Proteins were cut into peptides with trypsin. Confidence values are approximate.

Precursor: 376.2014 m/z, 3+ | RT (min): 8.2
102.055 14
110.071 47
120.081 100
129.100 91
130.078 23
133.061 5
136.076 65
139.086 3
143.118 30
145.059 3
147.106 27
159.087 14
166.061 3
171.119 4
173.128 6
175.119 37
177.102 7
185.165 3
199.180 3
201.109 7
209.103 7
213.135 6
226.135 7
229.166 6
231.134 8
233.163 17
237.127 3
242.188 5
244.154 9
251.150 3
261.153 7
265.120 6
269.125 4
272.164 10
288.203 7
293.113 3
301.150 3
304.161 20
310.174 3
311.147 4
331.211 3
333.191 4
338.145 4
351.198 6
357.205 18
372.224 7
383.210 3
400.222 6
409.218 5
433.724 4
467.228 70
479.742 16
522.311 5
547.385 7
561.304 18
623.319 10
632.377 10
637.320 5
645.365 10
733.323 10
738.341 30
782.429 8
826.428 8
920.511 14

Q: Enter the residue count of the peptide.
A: A total of 9 residues.

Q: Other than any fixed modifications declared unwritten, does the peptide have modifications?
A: Yes. Modification list: deamidation on N4.

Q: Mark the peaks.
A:
175.119  y1 +R
304.161  y2 +E
467.228  y3 +Y
623.319  y5 +GV
738.341  y6 +N(deam)
433.724  y7^2 +K
561.304  b5
372.224  b3-NH3
233.163  a2
242.188  internal LK
265.120  internal YE-CO
293.113  internal YE
301.150  internal KN(deam)G
400.222  internal KN(deam)GV
102.055  E immonium
120.081  F immonium
136.076  Y immonium

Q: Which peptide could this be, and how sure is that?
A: FLKN(deam)GVYER
Confidence in the match: firm, 99%

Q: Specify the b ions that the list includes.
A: b5.

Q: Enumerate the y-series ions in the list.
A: y1, y2, y3, y5, y6 and y7.

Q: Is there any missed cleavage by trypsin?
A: The chain stayed uncut after K3, which makes 1.

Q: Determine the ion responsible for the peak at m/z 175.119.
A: The peak at m/z 175.119 is the ion y1, which here means the last residue (R), charge 1+.